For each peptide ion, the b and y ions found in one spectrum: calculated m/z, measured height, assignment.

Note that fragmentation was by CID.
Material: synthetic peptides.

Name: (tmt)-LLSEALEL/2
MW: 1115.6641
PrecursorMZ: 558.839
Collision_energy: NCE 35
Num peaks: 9
261.14 21 y2
374.23 5 y3
445.27 11 y4
456.34 5 b2
543.37 11 b3
672.41 16 b4
743.45 53 b5
856.53 100 b6
985.58 26 b7

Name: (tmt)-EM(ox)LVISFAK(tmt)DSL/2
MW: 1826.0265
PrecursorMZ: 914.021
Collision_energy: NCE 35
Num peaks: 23
359.21 7 b1
498.78 1 y7^2+
506.25 7 b2
555.32 9 y8^2+
619.33 11 b3
661.40 3 y10^2+
691.42 16 y4
718.40 23 b4
747.44 18 b9^2+
762.46 20 y5
804.96 100 b10^2+
831.48 29 b5
848.47 31 b11^2+
909.52 2 y6
918.52 3 b6
996.56 41 y7
1065.59 3 b7
1109.64 37 y8
1136.62 5 b8
1208.71 17 y9
1321.79 9 y10
1468.83 8 y11
1608.91 4 b10

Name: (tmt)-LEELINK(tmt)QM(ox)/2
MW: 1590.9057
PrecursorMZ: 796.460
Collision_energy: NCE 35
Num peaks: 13
343.25 11 b1
472.30 22 b2
601.34 31 b3
649.91 55 b7^2+
651.37 8 y3
714.42 100 b4
827.51 32 b5
878.50 13 y5
941.55 12 b6
991.58 13 y6
1120.62 13 y7
1249.67 12 y8
1298.81 10 b7

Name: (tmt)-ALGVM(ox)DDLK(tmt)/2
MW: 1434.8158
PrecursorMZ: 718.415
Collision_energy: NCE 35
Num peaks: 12
301.21 30 b1
376.28 10 y1
414.29 50 b2
489.36 100 y2
570.38 20 b4
604.39 50 y3
832.44 30 b6
866.45 10 y5
947.47 60 b7
1022.54 40 y7
1060.55 10 b8
1135.62 30 y8

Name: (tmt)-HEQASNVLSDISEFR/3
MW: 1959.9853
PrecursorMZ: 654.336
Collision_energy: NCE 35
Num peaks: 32
312.67 4 b3^2+
322.19 9 y2
348.19 7 b4^2+
367.23 2 b1
391.70 4 b5^2+
448.72 60 b6^2+
451.23 8 y3
483.75 16 y8^2+
496.27 2 b2
498.26 100 b7^2+
533.28 3 y9^2+
538.26 24 y4
554.80 26 b8^2+
590.30 5 y10^2+
598.32 9 b9^2+
624.33 3 b3
633.82 8 y11^2+
655.83 3 b10^2+
695.37 5 b4
712.37 18 b11^2+
733.37 2 y13^2+
755.89 13 b12^2+
766.37 19 y6
782.40 6 b5
820.41 11 b13^2+
853.41 57 y7
893.94 7 b14^2+
896.44 4 b6
966.49 42 y8
995.51 5 b7
1065.56 4 y9
1179.60 2 y10

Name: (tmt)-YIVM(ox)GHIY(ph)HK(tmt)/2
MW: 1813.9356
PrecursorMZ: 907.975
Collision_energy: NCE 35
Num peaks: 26
376.28 100 y1
393.23 54 b1
503.76 16 y5^2+
506.32 35 b2
513.33 32 y2
530.30 3 b7^2+
532.27 9 y6^2+
605.39 69 b3
605.79 24 y7^2+
651.81 5 b8^2+
655.32 14 y8^2+
711.86 21 y9^2+
720.34 11 b9^2+
752.42 47 b4
756.36 41 y3
809.44 37 b5
869.45 61 y4
946.50 31 b6
1006.51 42 y5
1059.59 30 b7
1063.53 50 y6
1210.56 28 y7
1302.62 22 b8
1309.63 26 y8
1422.72 11 y9
1439.67 41 b9